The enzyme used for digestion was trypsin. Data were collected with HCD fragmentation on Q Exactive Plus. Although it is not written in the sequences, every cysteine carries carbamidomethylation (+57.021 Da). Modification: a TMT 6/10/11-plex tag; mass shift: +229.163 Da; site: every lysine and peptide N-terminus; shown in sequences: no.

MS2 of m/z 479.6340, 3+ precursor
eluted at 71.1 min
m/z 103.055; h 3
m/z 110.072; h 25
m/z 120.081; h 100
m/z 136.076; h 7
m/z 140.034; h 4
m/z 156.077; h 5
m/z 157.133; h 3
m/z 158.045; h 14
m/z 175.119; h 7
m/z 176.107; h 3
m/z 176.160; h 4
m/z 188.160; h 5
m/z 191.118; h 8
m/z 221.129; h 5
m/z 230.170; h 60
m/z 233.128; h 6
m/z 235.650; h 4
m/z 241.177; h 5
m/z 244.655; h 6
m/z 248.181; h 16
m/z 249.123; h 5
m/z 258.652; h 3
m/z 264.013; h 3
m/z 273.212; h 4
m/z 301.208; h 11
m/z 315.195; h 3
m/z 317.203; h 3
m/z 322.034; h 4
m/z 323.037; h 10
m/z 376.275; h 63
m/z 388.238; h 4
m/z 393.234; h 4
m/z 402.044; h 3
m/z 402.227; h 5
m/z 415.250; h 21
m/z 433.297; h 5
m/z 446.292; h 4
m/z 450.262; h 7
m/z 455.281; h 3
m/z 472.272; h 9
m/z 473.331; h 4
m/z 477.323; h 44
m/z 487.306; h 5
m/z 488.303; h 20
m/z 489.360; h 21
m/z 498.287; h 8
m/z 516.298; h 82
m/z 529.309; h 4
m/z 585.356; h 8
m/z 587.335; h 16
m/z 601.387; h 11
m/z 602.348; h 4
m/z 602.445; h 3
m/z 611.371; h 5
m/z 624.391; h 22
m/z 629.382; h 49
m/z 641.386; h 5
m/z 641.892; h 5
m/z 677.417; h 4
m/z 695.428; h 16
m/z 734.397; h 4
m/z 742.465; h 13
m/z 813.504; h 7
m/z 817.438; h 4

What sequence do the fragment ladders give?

Neutral mass 1435.880 Da (precursor m/z 479.6340, 3+).

y series from the C-terminal end, starting value H2O + H+ (19.018):
y1 376.275: +357.257 = K(+229.16)
y2 477.323: +101.048 = T
y3 624.391: +147.068 = F
y4 695.428: +71.037 = A
Final y -> MH+: 741.46 = an unresolved gap

Here is the b series, read from the N-terminus and starting from a proton (1.007):
b1 301.208: +300.201 = A with the terminal +229.16
b2 415.250: +114.042 = N
b3 516.298: +101.048 = T
b4 629.382: +113.084 = L/I
b5 742.465: +113.083 = L/I
b6 813.504: +71.039 = A
MH+ - H2O - last b ion: 605.37 = an unresolved gap

The matching peptide is ANTLIAFTK; 1435.880 Da is its calculated mass. The steps do not tell L from I, so the letters chosen there are not shown by the ladders.

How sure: 99%
Peaks accounted for: 120.081 -> imm F, 221.129 -> int. FT-CO, 230.170 -> cleaved tag, 249.123 -> int. FT, 273.212 -> a1, 301.208 -> b1, 376.275 -> y1, 415.250 -> b2, 477.323 -> y2, 488.303 -> a3, 498.287 -> b3-H2O, 516.298 -> b3, 601.387 -> a4, 611.371 -> b4-H2O, 624.391 -> y3, 629.382 -> b4, 677.417 -> y4-H2O, 695.428 -> y4, 742.465 -> b5, 813.504 -> b6